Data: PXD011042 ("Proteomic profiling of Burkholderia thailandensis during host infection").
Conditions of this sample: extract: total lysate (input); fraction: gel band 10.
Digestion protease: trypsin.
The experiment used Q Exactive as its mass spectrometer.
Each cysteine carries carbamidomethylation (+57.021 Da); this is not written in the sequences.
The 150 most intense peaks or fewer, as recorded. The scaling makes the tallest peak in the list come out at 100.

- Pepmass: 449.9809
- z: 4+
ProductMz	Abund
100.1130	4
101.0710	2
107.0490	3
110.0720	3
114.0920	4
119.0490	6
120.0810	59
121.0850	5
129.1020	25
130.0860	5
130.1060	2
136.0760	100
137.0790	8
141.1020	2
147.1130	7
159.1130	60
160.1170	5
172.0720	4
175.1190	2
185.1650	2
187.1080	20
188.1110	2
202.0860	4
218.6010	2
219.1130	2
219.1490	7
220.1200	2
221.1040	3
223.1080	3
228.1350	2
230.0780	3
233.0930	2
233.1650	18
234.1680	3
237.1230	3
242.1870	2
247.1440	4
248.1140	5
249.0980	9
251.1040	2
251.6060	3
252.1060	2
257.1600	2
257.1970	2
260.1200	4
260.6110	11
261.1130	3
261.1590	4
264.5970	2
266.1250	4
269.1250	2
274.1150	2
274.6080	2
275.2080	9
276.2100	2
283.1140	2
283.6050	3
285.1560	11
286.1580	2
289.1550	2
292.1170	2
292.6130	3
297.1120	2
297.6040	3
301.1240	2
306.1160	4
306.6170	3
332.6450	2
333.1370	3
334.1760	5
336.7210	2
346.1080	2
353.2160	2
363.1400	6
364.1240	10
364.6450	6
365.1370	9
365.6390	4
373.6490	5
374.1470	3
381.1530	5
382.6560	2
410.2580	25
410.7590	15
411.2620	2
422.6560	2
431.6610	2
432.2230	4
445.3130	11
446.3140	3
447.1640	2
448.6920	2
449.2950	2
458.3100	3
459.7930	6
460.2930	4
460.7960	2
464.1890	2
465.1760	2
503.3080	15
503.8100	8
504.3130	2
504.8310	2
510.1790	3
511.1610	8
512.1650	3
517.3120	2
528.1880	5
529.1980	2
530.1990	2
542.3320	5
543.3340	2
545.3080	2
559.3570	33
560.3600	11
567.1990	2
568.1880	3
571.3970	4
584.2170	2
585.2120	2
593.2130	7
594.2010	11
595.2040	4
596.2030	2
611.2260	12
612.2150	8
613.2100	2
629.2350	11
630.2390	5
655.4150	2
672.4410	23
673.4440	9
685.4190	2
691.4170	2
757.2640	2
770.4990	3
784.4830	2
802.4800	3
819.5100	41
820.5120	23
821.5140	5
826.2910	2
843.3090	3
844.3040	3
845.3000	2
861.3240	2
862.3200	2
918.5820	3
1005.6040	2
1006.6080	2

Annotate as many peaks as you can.
a1+ = 101.0710, H immonium = 110.0720, F immonium = 120.0810, F immonium M+1 = 121.0850, y1-H2O+ = 129.1020, y1-NH3+ = 130.0860, y1-H2O+ M+1 = 130.1060, Y immonium = 136.0760, Y immonium M+1 = 137.0790, y1+ = 147.1130, SV-CO internal = 159.1130, SV-CO internal M+1 = 160.1170, NG internal = 172.0720, SV internal = 187.1080, SV internal M+1 = 188.1110, VF-CO internal = 219.1490, YS-CO internal = 223.1080, IN internal = 228.1350, YS-H2O internal = 233.0930, FI-CO internal = 233.1650, FI-CO internal M+1 = 234.1680, LK internal = 242.1870, VF internal = 247.1440, b2-H2O+ = 248.1140, b2-NH3+ = 249.0980, YS internal = 251.1040, y2-H2O+ = 257.1970, FI internal = 261.1590, b4++ = 264.5970, b2+ = 266.1250, y2+ = 275.2080, y2+ M+1 = 276.2100, ING internal = 285.1560, ING internal M+1 = 286.1580, b5-H2O++ = 306.1160, b5-H2O++ M+1 = 306.6170, SVF internal = 334.1760, y6++ = 336.7210, b3-H2O+ = 363.1400, b3-NH3+ = 364.1240, b3+ = 381.1530, y7++ = 410.2580, y7++ M+1 = 410.7590, y7++ M+2 = 411.2620, FING internal = 432.2230, y4+ = 445.3130, y4+ M+1 = 446.3140, y8++ = 459.7930, y8++ M+1 = 460.2930, y8++ M+2 = 460.7960, b4-CH4SO+ = 464.1890, y9++ = 503.3080, y9++ M+1 = 503.8100, y9++ M+2 = 504.3130, b4-H2O+ = 510.1790, b4-NH3+ = 511.1610, b4-NH3+ M+1 = 512.1650, b4+ = 528.1880, y5-NH3+ = 542.3320, y5-NH3+ M+1 = 543.3340, y5+ = 559.3570, y5+ M+1 = 560.3600, b5-H2O+ = 611.2260, b5-NH3+ = 612.2150, b5+ = 629.2350, b5+ M+1 = 630.2390, y6-NH3+ = 655.4150, y6+ = 672.4410, y6+ M+1 = 673.4440, y7-NH3+ = 802.4800, y7+ = 819.5100, y7+ M+1 = 820.5120, y7+ M+2 = 821.5140, b7-H2O+ = 861.3240, b7-H2O+ M+1 = 862.3200, y8+ = 918.5820, y9+ = 1005.6040, y9+ M+1 = 1006.6080

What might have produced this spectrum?
QHDM[+15.9949]TYSVFINGLKK - 99%

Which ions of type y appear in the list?
y1, y2, y4, y5, y6, y7, y8 and y9.